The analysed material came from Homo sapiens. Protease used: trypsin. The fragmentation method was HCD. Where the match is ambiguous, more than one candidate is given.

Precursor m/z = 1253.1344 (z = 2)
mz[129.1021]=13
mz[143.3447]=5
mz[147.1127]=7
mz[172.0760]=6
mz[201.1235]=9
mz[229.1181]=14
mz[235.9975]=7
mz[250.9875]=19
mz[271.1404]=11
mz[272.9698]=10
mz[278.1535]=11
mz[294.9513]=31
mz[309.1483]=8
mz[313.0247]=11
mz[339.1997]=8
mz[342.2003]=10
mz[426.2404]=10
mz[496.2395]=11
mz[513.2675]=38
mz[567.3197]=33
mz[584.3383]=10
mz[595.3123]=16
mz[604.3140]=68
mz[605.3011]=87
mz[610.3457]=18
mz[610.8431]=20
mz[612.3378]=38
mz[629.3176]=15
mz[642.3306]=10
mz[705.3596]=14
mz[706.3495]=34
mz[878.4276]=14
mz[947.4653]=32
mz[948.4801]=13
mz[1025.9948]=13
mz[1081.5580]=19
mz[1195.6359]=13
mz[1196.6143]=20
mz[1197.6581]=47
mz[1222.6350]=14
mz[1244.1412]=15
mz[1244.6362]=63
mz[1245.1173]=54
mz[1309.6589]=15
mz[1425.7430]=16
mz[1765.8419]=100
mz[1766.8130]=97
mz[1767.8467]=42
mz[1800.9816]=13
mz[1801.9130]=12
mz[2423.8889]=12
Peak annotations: 147.1127 [y1 +K], 278.1535 [y2 +M], 604.3140 [y5 +PTQ], 705.3596 [y6 +T], 1196.6143 [y11], 1765.8419 [y16], 947.4653 [y17 2+ +K], 1195.6359 [y22 2+], 229.1181 [b2 +DL], 342.2003 [b3 +L], 513.2675 [b5 +NG], 612.3378 [b6 +V], 1081.5580 [b10], 1309.6589 [b12 +ID], 129.1021 [y1-H2O], 496.2395 [b5-NH3], 595.3123 [b6-NH3], 201.1235 [a2], 584.3383 [a6], 1244.1412 [prec-H2O 2+], 1244.6362 [prec-NH3 2+], 271.1404 [NGV internal]
Possible identities: {"DLLNGVKPQ(deam)DIDFATTATPTQMK": 0.99}
Monoisotopic mass: 2504.2469 Da | Explained intensity: 45% | Precursor neutral mass: 2504.254 Da | Order not fixed by the main ion series: N4-G5, P8-D10, I11-D12, F13-A17, P19-Q21